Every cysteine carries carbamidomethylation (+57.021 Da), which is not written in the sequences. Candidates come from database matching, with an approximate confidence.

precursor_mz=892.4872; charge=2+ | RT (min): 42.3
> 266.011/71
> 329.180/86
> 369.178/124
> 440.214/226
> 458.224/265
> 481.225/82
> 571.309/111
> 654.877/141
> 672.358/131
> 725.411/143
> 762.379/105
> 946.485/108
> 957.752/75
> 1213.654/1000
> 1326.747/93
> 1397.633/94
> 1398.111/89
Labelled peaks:
  1213.654 y13
  458.224 b5
  440.214 b5-H2O
  654.877 y14-H2O^2
  369.178 b4-H2O
  571.309 b6
  946.485 y10
  762.379 y8
  1326.747 y14
  329.180 internal LSGA
Suggested sequence: ELSGALPAVLAAAVADGMK
Confidence in the match: 60%
Other possibilities: none
Neutral mass: 1782.960 Da

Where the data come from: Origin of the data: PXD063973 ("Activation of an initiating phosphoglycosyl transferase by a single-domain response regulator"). The biological source of the sample is Myxococcus xanthus DK 1622. Sample conditions: strain: DK1622 background; material: cells. Digestion was done with trypsin. The fragmentation method was HCD, and the measurements were made on Orbitrap Exploris 480.